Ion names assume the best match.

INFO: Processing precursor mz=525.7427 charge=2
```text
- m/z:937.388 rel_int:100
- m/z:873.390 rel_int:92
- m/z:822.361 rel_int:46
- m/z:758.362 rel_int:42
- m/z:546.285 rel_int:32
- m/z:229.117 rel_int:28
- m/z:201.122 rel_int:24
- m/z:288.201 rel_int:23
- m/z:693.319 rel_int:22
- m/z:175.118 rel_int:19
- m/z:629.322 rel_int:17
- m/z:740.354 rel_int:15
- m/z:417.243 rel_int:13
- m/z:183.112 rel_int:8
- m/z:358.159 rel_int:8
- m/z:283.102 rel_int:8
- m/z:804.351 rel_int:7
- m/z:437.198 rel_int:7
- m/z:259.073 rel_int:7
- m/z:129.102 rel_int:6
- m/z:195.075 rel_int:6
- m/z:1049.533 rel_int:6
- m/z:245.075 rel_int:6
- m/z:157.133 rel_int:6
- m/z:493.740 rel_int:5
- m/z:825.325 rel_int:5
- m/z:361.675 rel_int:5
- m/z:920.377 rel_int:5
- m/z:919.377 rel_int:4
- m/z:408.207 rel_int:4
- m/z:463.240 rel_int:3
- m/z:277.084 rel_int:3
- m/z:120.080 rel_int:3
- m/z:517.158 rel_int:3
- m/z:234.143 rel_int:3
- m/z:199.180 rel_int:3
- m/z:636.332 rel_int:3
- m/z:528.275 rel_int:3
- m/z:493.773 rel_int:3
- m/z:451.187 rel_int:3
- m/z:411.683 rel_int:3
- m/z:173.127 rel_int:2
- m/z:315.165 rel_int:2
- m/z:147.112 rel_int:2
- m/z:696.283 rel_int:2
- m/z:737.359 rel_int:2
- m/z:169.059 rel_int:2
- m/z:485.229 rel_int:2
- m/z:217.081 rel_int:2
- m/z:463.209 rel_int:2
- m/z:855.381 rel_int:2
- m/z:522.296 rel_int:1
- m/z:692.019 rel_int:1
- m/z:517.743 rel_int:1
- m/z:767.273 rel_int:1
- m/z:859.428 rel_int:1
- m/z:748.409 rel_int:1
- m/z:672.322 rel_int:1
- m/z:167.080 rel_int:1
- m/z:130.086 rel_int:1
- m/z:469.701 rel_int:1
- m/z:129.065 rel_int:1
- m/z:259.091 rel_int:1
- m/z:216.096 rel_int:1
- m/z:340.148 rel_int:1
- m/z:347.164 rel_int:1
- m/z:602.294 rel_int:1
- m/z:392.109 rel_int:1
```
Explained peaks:
ion	m/z
y1 +R	175.118
y2 +I	288.201
y3 +E	417.243
y4 +E	546.285
y5 +M(ox)	693.319
y5++	347.164
y6 +E	822.361
y6++	411.683
y7 +D	937.388
b2 +ID	229.117
b3 +E	358.159
y4-H2O	528.275
y5-CH4SO	629.322
y5-CH4SO++	315.165
y6-CH4SO	758.362
y6-H2O	804.351
y7-CH4SO	873.390
y7-H2O	919.377
b3-H2O	340.148
a2	201.122
precursor-CH4SO++	493.740
int DE-CO	217.081
int DE	245.075
int EM(ox)-H2O	259.073
int EE	259.091
int EM(ox)	277.084
int DEM(ox)	392.109
y7-H2O isotope	920.377
Call: IDEM(ox)EEIR
Est. probability: 99%
Theoretical neutral mass: 1049.4699 Da
Cleavages seen: 7 of 7
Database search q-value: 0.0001
Protein match: Protein TIC 214 (TIC214, P56785)
Residues: 288-295
Organism: Arabidopsis thaliana
Precursor neutral mass: 1049.471 Da
Order taken from the database: none

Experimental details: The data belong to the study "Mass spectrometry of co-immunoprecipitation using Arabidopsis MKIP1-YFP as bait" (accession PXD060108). Sampled organism(s): Arabidopsis thaliana. Recorded for this sample: strain: Col-0; extract: anti-YFP co-immunoprecipitate. The proteins were cleaved with trypsin. Recorded on Q Exactive. Where isotope peaks gave a fragment's charge, it was converted to its singly charged m/z.